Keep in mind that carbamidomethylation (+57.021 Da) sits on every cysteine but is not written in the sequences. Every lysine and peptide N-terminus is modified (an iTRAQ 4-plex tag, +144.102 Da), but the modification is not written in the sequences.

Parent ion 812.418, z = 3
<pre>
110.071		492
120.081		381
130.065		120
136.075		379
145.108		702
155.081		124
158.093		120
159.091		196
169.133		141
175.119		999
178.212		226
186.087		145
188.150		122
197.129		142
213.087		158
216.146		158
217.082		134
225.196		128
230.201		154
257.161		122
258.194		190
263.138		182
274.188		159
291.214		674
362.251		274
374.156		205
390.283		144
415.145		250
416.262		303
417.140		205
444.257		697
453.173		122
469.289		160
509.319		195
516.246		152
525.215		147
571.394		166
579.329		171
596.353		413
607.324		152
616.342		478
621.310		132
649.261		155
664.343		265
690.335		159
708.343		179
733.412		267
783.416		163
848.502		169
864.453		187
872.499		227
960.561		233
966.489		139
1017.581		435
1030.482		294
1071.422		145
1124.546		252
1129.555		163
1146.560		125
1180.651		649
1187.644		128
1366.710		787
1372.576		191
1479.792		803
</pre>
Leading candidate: AIGTEPDSDVLSEIMHSFAK (high, 99%)
Modifications: only the fixed ones
Monoisotopic mass: 2434.2294 Da
Explained intensity: 33%
Backbone bonds with an ion: 10 of 19
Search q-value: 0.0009
Source protein: Importin-5 (Ipo5, Q8BKC5)
Observed mass: 2434.232 Da
Order taken from the database: I2-E5, P6-D9, L11-I14
Explained peaks: [(110.071, "immonium H"), (120.081, "immonium F"), (145.108, "tag ion"), (188.150, "a1"), (216.146, "b1"), (274.188, "y1-NH3"), (291.214, "y1"), (362.251, "y2"), (415.145, "int. PDSD"), (469.289, "b4-H2O"), (509.319, "y3"), (579.329, "y4-NH3"), (596.353, "y4"), (616.342, "b5"), (733.412, "y5"), (864.453, "y6"), (1030.482, "b9"), (1129.555, "b10")]

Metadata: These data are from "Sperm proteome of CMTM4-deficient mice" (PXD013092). Origin (species): Mus musculus. Recorded for this sample: material: sperm; itraq mix: Cmtm4 knockout and wild type. The proteins had been digested by trypsin. Spectrometer: Q Exactive.